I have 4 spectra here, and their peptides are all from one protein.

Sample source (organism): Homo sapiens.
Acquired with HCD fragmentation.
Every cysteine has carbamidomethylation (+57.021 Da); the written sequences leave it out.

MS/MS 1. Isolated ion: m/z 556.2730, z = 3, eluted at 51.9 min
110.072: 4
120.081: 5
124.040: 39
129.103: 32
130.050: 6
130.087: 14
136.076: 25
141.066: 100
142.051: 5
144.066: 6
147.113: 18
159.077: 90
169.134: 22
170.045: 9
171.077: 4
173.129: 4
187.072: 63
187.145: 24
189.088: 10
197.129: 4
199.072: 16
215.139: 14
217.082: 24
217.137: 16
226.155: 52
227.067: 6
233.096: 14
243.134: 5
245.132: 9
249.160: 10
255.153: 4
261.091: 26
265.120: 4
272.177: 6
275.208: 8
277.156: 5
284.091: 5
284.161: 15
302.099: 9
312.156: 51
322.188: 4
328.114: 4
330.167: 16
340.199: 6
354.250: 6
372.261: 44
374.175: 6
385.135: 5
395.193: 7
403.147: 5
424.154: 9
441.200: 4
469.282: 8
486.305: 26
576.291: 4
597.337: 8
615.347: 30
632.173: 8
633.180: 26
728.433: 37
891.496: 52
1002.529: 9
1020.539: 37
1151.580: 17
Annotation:
129.103 y1-H2O+
130.087 y1-NH3+
136.076 imm(Y)
147.113 y1+
159.077 a2+
187.072 b2+
187.145 internal TL-CO
189.088 internal DT-CO
197.129 internal TL-H2O
199.072 internal DT-H2O
215.139 internal TL
217.082 internal DT
217.137 internal LM-CO
226.155 internal PK
233.096 internal ME-CO
243.134 internal LE
245.132 internal LM
249.160 internal YL-CO
261.091 internal ME
275.208 y2+
277.156 internal YL
284.091 b3-H2O+
302.099 b3+
312.156 internal DTL-H2O
330.167 internal DTL
340.199 internal NPK
354.250 y3-H2O+
372.261 y3+
374.175 internal LME
385.135 b4-H2O+
403.147 b4+
424.154 internal MEY
469.282 y4-NH3+
486.305 y4+
576.291 y9++
597.337 y5-H2O+
615.347 y5+
728.433 y6+
891.496 y7+
1002.529 y8-H2O+
1020.539 y8+
1151.580 y9+
Candidates, best first:
#1 GEDTLMEYLENPKK 99%

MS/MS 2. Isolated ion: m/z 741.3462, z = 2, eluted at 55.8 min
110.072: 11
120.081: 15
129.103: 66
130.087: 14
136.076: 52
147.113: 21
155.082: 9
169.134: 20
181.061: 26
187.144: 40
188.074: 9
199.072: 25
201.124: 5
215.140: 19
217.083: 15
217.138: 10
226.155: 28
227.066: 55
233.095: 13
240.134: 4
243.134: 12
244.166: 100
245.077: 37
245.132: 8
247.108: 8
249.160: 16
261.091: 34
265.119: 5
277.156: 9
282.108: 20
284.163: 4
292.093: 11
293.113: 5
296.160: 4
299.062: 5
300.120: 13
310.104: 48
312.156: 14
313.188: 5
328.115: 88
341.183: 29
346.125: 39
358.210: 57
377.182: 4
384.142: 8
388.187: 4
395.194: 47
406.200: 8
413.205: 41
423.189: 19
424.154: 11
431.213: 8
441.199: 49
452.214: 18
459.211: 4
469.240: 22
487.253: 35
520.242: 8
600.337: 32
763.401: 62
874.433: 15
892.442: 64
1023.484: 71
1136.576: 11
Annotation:
129.103 y1-H2O+
130.087 y1-NH3+
136.076 imm(Y)
147.113 y1+
187.144 internal TL-CO
215.140 internal TL
217.083 a2+
217.138 internal LM-CO
226.155 y2-H2O+
227.066 b2-H2O+
233.095 internal ME-CO
243.134 internal LE
244.166 y2+
245.077 b2+
245.132 internal LM
249.160 internal YL-CO
261.091 internal ME
265.119 internal EY-CO
277.156 internal YL
293.113 internal EY
328.115 b3-H2O+
341.183 y3-NH3+
346.125 b3+
358.210 y3+
388.187 internal EYL-H2O
406.200 internal EYL
424.154 internal MEY
431.213 a4+
441.199 b4-H2O+
459.211 b4+
469.240 y4-H2O+
487.253 y4+
520.242 internal YLEN
600.337 y5+
763.401 y6+
874.433 y7-H2O+
892.442 y7+
1023.484 y8+
1136.576 y9+
Candidates, best first:
#1 EDTLMEYLENPK 99%

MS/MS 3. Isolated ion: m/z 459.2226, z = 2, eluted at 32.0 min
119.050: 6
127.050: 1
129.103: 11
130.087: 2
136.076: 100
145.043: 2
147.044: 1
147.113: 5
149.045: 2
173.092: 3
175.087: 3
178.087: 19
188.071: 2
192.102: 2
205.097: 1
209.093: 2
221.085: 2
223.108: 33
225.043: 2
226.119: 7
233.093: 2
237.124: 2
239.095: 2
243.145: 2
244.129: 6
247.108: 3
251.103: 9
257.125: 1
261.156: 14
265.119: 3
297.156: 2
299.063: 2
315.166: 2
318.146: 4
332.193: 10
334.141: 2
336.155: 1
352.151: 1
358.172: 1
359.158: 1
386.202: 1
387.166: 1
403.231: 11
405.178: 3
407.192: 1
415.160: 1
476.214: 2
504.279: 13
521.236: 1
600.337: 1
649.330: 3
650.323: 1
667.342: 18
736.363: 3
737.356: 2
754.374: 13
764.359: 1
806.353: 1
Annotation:
129.103 y1-H2O+
130.087 y1-NH3+
136.076 imm(Y)
147.113 y1+
173.092 internal TA
223.108 a2+
233.093 b2-H2O+
237.124 internal YT-CO
243.145 y2-H2O+
244.129 y2-NH3+
247.108 internal YT-H2O
251.103 b2+
257.125 internal AAN
261.156 y2+
265.119 internal YT
315.166 y3-NH3+
318.146 internal YTA-H2O
332.193 y3+
334.141 internal SYT-H2O
336.155 internal YTA
352.151 internal SYT
358.172 internal TAAN
386.202 y4-NH3+
403.231 y4+
407.192 internal YTAA
504.279 y5+
649.330 y6-H2O+
667.342 y6+
736.363 y7-H2O+
754.374 y7+
Candidates, best first:
#1 YSYTAANK 99%

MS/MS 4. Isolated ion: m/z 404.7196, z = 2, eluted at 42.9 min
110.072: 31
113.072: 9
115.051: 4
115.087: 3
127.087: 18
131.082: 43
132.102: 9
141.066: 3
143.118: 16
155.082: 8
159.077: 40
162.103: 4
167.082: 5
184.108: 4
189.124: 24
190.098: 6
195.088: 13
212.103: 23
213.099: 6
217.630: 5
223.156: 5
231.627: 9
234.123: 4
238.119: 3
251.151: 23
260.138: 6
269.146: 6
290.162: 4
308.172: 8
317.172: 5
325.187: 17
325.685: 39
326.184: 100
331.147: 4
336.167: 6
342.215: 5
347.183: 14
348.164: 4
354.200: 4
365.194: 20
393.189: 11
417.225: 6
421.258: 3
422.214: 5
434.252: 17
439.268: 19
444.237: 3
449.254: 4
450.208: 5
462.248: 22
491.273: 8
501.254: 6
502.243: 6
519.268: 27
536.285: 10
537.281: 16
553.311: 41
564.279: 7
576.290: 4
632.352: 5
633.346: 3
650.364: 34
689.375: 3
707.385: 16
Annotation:
110.072 imm(H)
127.087 internal GP-CO
131.082 a2+
132.102 y1+
141.066 b2-H2O+
155.082 internal GP
159.077 b2+
184.108 internal PN-CO
189.124 y2+
195.088 internal HG
212.103 internal PN
223.156 internal LH-CO
238.119 b3-H2O+
251.151 internal LH
308.172 y3-H2O+
317.172 y6-NH3++
325.187 internal PNL
325.685 y6++
326.184 y3+
354.200 y7++
365.194 internal NLH
421.258 y4-H2O+
422.214 internal NLHG
439.268 y4+
462.248 internal PNLH
519.268 internal PNLHG
536.285 y5-NH3+
553.311 y5+
650.364 y6+
707.385 y7+
Candidates, best first:
#1 TGPNLHGL 99%

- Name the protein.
  Cytochrome c (CYCS, P99999).

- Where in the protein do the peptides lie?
  TGPNLHGL (29-36), YSYTAANK (47-54), GEDTLMEYLENPKK (61-74), EDTLMEYLENPK (62-73).

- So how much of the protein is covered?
  In residues: 30 of 105, or 29%.